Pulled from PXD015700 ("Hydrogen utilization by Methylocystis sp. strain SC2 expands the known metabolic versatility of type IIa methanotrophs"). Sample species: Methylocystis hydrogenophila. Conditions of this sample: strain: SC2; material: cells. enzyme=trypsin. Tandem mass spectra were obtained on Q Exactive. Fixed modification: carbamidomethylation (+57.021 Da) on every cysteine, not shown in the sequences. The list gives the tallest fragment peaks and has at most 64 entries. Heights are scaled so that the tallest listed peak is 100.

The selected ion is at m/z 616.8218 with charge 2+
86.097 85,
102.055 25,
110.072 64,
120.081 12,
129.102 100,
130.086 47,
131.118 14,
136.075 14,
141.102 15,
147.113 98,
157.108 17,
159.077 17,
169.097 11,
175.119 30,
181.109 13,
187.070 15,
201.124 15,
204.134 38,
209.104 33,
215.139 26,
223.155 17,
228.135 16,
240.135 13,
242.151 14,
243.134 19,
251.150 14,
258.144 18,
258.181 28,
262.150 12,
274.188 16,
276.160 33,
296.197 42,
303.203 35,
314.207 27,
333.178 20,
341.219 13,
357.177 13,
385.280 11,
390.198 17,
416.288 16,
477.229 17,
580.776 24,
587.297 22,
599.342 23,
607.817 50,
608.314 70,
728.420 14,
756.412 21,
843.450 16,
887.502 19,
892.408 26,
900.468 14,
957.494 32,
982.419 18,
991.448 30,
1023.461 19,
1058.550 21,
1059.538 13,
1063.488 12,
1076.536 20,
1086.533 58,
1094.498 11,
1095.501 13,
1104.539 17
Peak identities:
y1 +K: 147.113
y2 +E: 276.160
y3 +G: 333.178
y4 +G: 390.198
y5 +S: 477.229
y11: 1076.536
b7: 756.412
b8 +S: 843.450
b9 +G: 900.468
b10 +G: 957.494
b11 +E: 1086.533
y1-H2O: 129.102
y1-NH3: 130.086
y2-H2O: 258.144
a7: 728.420
parent-H2O 2+: 607.817
parent-NH3 2+: 608.314
L/I immonium: 86.097
E immonium: 102.055
F immonium: 120.081
Candidates, best first:
1. RPLNAGFSGGEK (0.99)
Elemental formula: C53H85N17O17 | Calculated mass: 1231.6309 Da | Bonds covered: 6 of 11 | Protein match: Fe-S cluster assembly ATPase SufC (sufC, A0ABX6EET5) | Residues: 140-151